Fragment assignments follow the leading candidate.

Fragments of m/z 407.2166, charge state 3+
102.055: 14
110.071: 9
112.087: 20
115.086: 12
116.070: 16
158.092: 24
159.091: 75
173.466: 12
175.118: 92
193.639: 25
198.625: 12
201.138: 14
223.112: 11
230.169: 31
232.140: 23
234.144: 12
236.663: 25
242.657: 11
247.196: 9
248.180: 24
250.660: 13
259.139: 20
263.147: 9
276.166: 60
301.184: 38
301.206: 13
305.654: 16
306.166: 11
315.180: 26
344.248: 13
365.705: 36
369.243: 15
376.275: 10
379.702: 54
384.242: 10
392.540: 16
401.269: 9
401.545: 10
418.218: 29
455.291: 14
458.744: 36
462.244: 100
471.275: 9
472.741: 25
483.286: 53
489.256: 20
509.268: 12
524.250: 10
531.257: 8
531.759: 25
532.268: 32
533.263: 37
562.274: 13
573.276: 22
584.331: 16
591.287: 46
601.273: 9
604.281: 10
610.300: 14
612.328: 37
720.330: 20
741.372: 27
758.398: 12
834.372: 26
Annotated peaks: 175.12 y1 +R, 276.17 y2 +T, 462.24 y3 +W, 591.29 y4 +E, 720.33 y5 +E, 834.37 y6 +N, 193.64 b1++ +[TMT6plex]-R, 250.66 b2++ +N, 315.18 b3++ +E, 758.40 b4 +E, 379.70 b4++, 472.74 b5++ +W, 158.09 y1-NH3, 259.14 y2-NH3, 223.11 y3-NH3++, 573.28 y4-H2O, 483.29 b2-NH3, 612.33 b3-NH3, 741.37 b4-NH3, 401.55 parent-NH3+++, 102.06 immonium E, 112.09 immonium R-NH3, 159.09 immonium W, 230.17 cleaved tag
Best candidate: [TMT6plex]-RNEEWTR
Confidence in the match: 0.99
Close rivals: none in contention
Formula: C49[13C]4H83N16[15N]O16
Theoretical neutral mass: 1218.6308 Da
Explained intensity: 56%
Bonds covered: 6 of 6
From protein: vesicle-fusing ATPase (CTHT_0018520, G0S2U5)
Location: 424-430
Species: Chaetomium thermophilum
Precursor neutral mass: 1218.628 Da
Order not shown by the fragments: none

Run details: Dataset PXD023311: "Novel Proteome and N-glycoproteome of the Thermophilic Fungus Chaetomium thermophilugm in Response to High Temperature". The biological material was derived from Thermochaetoides thermophila. Recorded for this sample: strain: CGMCC 3.17990; material: mycelium; medium: CCM medium; time: 3 days growth; temperature: 30, 50 and 55 °C mixed in one TMT set; fraction: 11. Enzyme used for proteolysis: trypsin. Fragmentation: HCD; instrument: Q Exactive Plus.